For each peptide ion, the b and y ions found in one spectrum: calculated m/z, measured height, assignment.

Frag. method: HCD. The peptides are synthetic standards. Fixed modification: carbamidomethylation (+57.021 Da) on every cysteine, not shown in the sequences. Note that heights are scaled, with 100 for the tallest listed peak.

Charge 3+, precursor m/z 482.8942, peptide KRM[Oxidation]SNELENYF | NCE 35
166.0863 100 y1
285.2033 1 b2
317.1605 2 b5²⁺
329.1496 7 y2
381.6818 23 b6²⁺
438.2238 29 b7²⁺
502.7451 23 b8²⁺
559.7666 30 b9²⁺
633.3137 4 b5
641.2982 3 b10²⁺
762.3563 7 b6
814.3618 1 y6
875.4404 3 b7
1004.4830 4 b8
1118.5259 3 b9

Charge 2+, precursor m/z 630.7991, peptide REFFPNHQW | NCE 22
205.0972 2 y1
286.1510 1 b2
333.1557 12 y2
433.2194 2 b3
464.7249 10 b7²⁺
470.2146 5 y3
528.7542 100 b8²⁺
580.2878 13 b4
584.2576 1 y4
677.3406 1 b5
681.3104 10 y5
791.3835 10 b6
828.3787 1 y6
928.4424 27 b7
975.4471 1 y7
1056.5010 1 b8

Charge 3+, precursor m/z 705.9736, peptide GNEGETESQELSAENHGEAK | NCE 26
172.0717 45 b2
218.1499 13 y2
301.1143 19 b3
528.2595 9 y10²⁺
700.3260 56 y13²⁺
764.8474 44 y14²⁺
815.3712 89 y15²⁺
879.8925 32 y16²⁺
908.4032 100 y17²⁺
942.4276 25 y9
972.9245 53 y18²⁺

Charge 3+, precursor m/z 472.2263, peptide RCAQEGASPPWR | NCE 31
159.0732 4 b2²⁺
175.1190 18 y1
229.6292 3 y3²⁺
258.6210 9 b4²⁺
278.1555 36 y4²⁺
317.1390 8 b2
321.6715 7 y5²⁺
323.1423 16 b5²⁺
351.6530 8 b6²⁺
357.1901 29 y6²⁺
361.1983 6 y2
388.1761 27 b3
430.6876 3 b8²⁺
458.2510 67 y3
516.2347 45 b4
555.3038 100 y4
642.3358 55 y5
645.2773 17 b5
702.2988 51 b6
713.3729 16 y6
770.3944 24 y7
773.3359 28 b7
860.3679 13 b8
899.4370 8 y8

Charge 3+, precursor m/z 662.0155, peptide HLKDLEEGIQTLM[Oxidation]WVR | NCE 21
175.1190 27 y1
251.1503 5 b2
274.1874 11 y2
411.2206 10 y6²⁺
433.2243 15 b7²⁺
460.2667 18 y3
461.7351 21 b8²⁺
475.2498 44 y7²⁺
518.2771 100 b9²⁺
531.7919 5 y8²⁺
582.3064 89 b10²⁺
607.3021 48 y4
624.8239 11 y10²⁺
632.8303 37 b11²⁺
689.3723 24 b12²⁺
720.3862 45 y5
736.3988 12 b6
762.8900 23 b13²⁺
821.4338 82 y6
855.9296 12 b14²⁺
865.4414 16 b7
867.4482 10 y14²⁺
905.4638 43 b15²⁺
922.4629 18 b8
949.4924 100 y7
1035.5470 27 b9
1119.5979 6 y9

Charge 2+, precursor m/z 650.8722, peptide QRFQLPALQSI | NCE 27
132.1019 11 y1
219.1339 37 y2
285.1670 5 b2
337.1927 3 b5²⁺
347.1925 20 y3
385.7190 11 b6²⁺
421.2376 27 b7²⁺
460.2766 5 y4
477.7796 36 b8²⁺
541.8089 28 b9²⁺
560.2939 15 b4
585.3250 30 b10²⁺
628.3665 45 y6
673.3780 100 b5
741.4505 5 y7
770.4308 3 b6
841.4679 59 b7
954.5519 78 b8
1082.6106 49 b9
1169.6426 5 b10

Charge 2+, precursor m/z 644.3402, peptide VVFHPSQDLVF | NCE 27
166.0863 33 y1
199.1441 5 b2
265.1547 17 y2
455.7245 16 b8²⁺
483.2714 8 b4
512.2665 16 b9²⁺
561.8007 4 b10²⁺
667.3562 1 b6
795.4148 3 b7
805.4091 1 y7
910.4418 52 b8
1023.5258 100 b9
1089.5364 1 y9
1122.5942 27 b10

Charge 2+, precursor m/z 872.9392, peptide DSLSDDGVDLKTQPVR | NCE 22
175.1190 13 y1
316.1503 4 b3
371.2401 34 y3
403.1823 5 b4
499.2987 13 y4
518.2093 6 b5
556.8248 37 y10²⁺
600.3464 33 y5
614.3383 45 y11²⁺
633.2362 36 b6
671.8517 11 y12²⁺
715.3677 35 y13²⁺
728.4413 20 y6
771.9097 22 y14²⁺
789.3261 30 b8
815.4258 100 y15²⁺
841.5254 94 y7
904.3530 58 b9
956.5524 39 y8
1017.4371 14 b10
1112.6422 44 y10
1227.6692 5 y11
1374.6383 22 b13

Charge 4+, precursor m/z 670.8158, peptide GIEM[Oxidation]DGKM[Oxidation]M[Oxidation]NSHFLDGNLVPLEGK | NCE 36
147.1128 6 y1
171.1128 10 b2
204.1343 17 y2
272.1605 20 y5²⁺
300.1554 4 b3
333.1768 21 y3
446.2609 14 y4
543.3137 100 y5
642.3821 9 y6
690.2731 3 b12²⁺
763.8073 4 b13²⁺
877.8628 2 b15²⁺
963.3950 23 b17²⁺

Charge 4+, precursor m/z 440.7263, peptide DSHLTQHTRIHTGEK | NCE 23
147.1128 32 y1
203.0663 15 b2
340.1252 14 b3
360.1966 22 y9³⁺
410.1908 12 b7²⁺
434.2245 22 y4
442.8936 19 b11³⁺
453.2092 10 b4
471.2618 46 y8²⁺
474.2600 67 y12³⁺
476.5761 10 b12³⁺
495.5833 13 b13³⁺
519.9464 100 y13³⁺
538.5975 90 b14³⁺
539.7913 53 y9²⁺
682.3155 15 b6

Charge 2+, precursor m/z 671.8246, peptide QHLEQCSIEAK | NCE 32
147.1128 43 y1
218.1499 91 y2
266.1248 39 b2
318.6586 2 b5²⁺
347.1925 36 y3
379.2088 23 b3
442.1900 2 b7²⁺
460.2766 14 y4
508.2514 12 b4
539.2659 1 y9²⁺
547.3086 24 y5
563.2533 1 b9²⁺
607.7953 46 y10²⁺
636.3100 6 b5
707.3392 34 y6
796.3406 3 b6
835.3978 36 y7
883.3727 6 b7
964.4404 76 y8
996.4567 4 b8
1077.5245 100 y9
1125.4994 4 b9
1196.5365 4 b10

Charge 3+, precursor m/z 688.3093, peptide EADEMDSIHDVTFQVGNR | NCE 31
175.1190 59 y1
201.0870 13 b2
346.1833 62 y3
445.2518 63 y4
573.3104 45 y5
586.7940 86 y10²⁺
686.8521 14 y12²⁺
720.3787 56 y6
744.3655 46 y13²⁺
809.8857 44 y14²⁺
821.4265 100 y7
874.4070 11 y15²⁺
920.4948 54 y8
931.9205 28 y16²⁺
967.4391 7 y17²⁺
1035.5217 92 y9
1172.5807 62 y10